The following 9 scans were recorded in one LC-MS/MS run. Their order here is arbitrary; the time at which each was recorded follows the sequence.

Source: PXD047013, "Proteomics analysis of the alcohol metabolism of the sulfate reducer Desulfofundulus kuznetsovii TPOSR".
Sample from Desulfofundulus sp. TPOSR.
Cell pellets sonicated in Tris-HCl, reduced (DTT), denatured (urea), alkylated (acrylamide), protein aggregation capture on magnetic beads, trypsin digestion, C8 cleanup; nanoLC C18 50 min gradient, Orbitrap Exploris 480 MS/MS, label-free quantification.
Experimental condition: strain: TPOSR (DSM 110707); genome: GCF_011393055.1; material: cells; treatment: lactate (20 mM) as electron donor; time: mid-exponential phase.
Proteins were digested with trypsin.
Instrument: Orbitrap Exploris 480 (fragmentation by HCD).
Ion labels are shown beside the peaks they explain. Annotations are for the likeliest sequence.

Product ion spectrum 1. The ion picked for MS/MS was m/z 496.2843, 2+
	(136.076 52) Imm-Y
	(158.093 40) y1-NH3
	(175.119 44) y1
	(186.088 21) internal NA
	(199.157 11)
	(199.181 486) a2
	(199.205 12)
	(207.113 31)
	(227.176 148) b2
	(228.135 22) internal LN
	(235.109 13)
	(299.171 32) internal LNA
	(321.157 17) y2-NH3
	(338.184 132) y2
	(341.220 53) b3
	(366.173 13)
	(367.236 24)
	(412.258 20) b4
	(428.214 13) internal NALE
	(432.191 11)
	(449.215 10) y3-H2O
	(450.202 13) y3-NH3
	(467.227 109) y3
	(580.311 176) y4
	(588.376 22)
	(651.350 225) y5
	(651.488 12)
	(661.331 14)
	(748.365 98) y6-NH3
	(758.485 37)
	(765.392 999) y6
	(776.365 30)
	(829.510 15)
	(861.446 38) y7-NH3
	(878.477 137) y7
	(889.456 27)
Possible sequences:
#1 LLNALEYR (99%)
Eluted at 26.4 min

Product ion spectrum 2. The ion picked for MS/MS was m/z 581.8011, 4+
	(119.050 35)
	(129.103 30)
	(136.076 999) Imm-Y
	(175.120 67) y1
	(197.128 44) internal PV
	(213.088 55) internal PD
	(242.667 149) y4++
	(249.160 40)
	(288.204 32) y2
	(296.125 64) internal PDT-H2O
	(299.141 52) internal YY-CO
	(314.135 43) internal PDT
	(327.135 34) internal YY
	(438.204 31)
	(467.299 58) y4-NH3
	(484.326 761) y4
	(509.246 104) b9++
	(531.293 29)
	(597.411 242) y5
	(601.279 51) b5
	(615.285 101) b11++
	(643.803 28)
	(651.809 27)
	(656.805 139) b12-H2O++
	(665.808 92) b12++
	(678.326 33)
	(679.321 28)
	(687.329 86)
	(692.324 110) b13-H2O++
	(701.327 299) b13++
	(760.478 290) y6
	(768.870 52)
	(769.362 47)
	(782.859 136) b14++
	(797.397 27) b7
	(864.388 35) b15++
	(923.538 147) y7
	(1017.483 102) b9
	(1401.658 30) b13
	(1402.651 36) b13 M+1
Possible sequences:
#1 YGKDHPVGYPDTAYYLPVIR (99%)
Eluted at 30.4 min

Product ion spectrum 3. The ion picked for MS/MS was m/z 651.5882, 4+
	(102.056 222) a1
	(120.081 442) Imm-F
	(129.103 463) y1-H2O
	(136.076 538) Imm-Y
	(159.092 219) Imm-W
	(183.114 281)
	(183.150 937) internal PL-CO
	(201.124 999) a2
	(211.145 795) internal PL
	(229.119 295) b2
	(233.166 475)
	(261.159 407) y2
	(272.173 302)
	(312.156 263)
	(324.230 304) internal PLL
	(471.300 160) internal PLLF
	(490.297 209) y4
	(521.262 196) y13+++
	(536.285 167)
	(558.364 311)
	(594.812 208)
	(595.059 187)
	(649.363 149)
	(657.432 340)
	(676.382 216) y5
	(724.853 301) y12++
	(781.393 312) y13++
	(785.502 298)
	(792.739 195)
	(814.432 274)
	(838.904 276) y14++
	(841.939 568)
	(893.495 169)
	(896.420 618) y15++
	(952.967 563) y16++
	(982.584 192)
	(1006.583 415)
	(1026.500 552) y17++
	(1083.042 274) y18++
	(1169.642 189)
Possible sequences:
#1 EVPLLFLDDLGAHNYTEWTKNK (99%)
Eluted at 42.8 min

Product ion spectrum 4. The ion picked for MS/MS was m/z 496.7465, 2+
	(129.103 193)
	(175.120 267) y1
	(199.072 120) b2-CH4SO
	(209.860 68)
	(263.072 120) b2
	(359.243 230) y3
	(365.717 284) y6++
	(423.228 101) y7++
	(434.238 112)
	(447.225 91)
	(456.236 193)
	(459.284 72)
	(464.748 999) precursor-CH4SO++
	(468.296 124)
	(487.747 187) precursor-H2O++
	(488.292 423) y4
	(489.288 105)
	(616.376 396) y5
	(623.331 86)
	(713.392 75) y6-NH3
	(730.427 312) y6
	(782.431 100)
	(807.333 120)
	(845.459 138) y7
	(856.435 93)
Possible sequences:
#1 M[+15.9949]DNKEALR (99%)
Eluted at 7.3 min

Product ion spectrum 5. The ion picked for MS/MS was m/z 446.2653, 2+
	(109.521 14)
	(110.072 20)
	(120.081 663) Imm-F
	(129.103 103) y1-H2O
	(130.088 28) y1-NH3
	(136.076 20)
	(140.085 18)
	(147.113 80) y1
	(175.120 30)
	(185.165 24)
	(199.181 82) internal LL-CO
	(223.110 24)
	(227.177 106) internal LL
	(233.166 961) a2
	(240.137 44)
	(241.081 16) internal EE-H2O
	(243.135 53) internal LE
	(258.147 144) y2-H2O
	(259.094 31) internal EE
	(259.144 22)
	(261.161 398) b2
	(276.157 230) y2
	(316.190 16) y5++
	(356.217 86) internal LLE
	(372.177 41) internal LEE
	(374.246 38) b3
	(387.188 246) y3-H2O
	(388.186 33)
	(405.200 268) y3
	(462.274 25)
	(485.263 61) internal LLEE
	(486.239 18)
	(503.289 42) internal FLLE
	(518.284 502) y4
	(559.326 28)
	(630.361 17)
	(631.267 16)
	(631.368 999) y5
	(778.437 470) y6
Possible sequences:
#1 IFLLEEK (99%)
Eluted at 27.7 min

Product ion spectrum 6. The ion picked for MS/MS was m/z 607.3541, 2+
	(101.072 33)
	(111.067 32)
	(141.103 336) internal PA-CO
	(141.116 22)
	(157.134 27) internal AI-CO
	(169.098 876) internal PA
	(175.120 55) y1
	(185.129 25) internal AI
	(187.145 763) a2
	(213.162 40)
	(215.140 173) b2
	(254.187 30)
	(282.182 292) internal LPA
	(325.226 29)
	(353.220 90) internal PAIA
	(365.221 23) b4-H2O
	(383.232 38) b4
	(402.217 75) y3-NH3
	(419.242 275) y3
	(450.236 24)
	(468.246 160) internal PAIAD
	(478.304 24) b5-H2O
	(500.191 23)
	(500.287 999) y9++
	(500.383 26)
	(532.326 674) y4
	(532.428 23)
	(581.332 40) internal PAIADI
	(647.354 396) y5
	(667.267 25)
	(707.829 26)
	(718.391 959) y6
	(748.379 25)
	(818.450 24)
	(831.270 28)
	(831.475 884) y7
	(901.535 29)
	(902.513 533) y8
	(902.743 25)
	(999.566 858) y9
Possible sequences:
#1 TLPAIADIPFR (99%)
Eluted at 37.8 min

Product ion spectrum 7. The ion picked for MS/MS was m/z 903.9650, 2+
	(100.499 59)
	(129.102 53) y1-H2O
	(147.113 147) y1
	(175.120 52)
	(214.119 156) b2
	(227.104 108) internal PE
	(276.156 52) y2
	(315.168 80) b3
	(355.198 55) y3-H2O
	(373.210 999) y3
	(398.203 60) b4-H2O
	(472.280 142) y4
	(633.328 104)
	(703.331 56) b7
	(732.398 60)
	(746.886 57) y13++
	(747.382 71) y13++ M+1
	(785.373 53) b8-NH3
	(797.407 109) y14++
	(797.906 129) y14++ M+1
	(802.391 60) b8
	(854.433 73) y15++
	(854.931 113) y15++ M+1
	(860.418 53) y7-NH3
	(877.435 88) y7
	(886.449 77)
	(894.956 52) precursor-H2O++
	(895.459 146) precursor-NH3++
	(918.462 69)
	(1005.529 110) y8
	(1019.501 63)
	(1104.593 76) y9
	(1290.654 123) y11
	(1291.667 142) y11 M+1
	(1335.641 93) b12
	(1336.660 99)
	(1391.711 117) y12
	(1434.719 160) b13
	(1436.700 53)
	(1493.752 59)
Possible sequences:
#1 VNTTTGEVKFEEVPEK (99%)
Eluted at 19.5 min

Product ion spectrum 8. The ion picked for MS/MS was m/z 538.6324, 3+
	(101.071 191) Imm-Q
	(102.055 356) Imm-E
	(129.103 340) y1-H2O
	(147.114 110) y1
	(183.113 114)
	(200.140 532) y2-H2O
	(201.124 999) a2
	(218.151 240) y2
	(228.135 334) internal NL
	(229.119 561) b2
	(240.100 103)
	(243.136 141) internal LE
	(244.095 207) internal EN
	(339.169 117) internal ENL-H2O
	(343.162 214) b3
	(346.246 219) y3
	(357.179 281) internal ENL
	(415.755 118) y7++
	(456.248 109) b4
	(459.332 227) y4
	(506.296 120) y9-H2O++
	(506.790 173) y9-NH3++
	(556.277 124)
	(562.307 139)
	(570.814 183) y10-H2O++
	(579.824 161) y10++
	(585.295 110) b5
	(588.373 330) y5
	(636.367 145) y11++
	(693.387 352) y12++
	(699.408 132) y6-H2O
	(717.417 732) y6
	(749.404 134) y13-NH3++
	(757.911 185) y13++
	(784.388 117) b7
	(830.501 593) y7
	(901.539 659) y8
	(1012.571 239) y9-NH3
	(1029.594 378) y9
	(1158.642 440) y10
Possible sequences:
#1 VENLEQALEELKAK (99%)
Eluted at 35.5 min

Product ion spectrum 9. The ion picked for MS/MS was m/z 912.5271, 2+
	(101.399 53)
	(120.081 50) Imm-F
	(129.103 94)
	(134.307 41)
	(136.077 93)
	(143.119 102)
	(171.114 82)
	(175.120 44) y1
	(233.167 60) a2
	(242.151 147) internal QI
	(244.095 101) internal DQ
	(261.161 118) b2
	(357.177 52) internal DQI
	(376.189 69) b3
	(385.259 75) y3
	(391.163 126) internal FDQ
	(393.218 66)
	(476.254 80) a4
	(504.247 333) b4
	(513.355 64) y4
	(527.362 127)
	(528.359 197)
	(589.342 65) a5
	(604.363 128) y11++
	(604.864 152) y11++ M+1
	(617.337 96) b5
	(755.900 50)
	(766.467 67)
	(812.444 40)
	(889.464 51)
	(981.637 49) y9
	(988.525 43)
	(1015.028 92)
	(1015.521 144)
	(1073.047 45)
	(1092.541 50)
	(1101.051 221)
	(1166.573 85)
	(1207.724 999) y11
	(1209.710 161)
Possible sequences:
#1 IFDQIPEGALNIKPIR (99%)
Eluted at 32.9 min